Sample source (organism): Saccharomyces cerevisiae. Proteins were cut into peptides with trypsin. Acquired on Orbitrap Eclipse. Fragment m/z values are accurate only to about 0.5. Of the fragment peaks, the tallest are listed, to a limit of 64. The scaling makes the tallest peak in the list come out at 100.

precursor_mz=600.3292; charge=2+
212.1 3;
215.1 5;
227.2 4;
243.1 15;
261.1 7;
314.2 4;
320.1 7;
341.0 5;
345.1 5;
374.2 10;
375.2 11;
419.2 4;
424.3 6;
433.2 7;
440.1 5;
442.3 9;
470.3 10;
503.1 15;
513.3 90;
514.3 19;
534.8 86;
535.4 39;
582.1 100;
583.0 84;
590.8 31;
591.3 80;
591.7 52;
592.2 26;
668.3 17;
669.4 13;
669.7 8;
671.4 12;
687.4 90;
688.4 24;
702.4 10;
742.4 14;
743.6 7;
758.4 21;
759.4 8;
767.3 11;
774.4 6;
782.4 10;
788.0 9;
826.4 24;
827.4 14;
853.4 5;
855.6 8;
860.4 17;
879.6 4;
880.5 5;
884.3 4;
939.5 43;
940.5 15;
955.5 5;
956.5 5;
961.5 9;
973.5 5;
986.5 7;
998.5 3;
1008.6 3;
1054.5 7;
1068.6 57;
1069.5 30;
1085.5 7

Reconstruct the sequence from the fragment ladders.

A precursor at m/z 600.3292 with charge 2+ means a neutral mass of 1198.644 Da.

We read the y series from the C-terminus, starting from water plus a proton (19.018):
y2 261.1: +242.1 = a gap, perhaps E + L/I, or K/Q + N
y3 374.2: +113.1 = L/I
y 687.4: +313.2 = unidentified residues
y 758.4: +71.0 = A
y 973.5: +215.1 = a gap, perhaps K/Q + S, or N + T
Last y ion to whole peptide (MH+): 226.2 = a gap, perhaps E + P, or L/I + L/I

Take a proton (1.007) as the start and read the b series from the N-terminus:
b2 227.2: +226.2 = a gap, perhaps E + P, or L/I + L/I
b3 314.2: +87.0 = S
b4 442.3: +128.1 = K/Q
b5 513.3: +71.0 = A
b 826.4: +313.1 = unidentified residues
b 939.5: +113.1 = L/I
b 1068.6: +129.1 = E
From the last b ion up to MH+ less water: 113.0 = L/I

The steps fix [226.2 Da]S(K/Q)A[313.1 Da]LEL, where a mass stands for residues that they leave open. L stands for leucine or isoleucine, which have the same mass.

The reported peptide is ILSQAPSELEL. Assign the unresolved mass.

IL accounts for the 226.2 gap (calc. 226.168).
PSE accounts for the 313.1 gap (calc. 313.127).
Peptide mass: 1198.645 Da (calculated).

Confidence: 99%
Annotated peaks: b2+ = 227.2, y2-H2O+ = 243.1, y2+ = 261.1, b3+ = 314.2, y3+ = 374.2, b4-H2O+ = 424.3, b4+ = 442.3, b5+ = 513.3, b5+ M+1 = 514.3, precursor-H2O++ = 591.3, y6+ = 687.4, y6+ M+1 = 688.4, y7+ = 758.4, y7+ M+1 = 759.4, b8+ = 826.4, b8+ M+1 = 827.4, b9+ = 939.5, b9+ M+1 = 940.5, y9-H2O+ = 955.5, y9-NH3+ = 956.5, y9+ = 973.5, b10+ = 1068.6, b10+ M+1 = 1069.5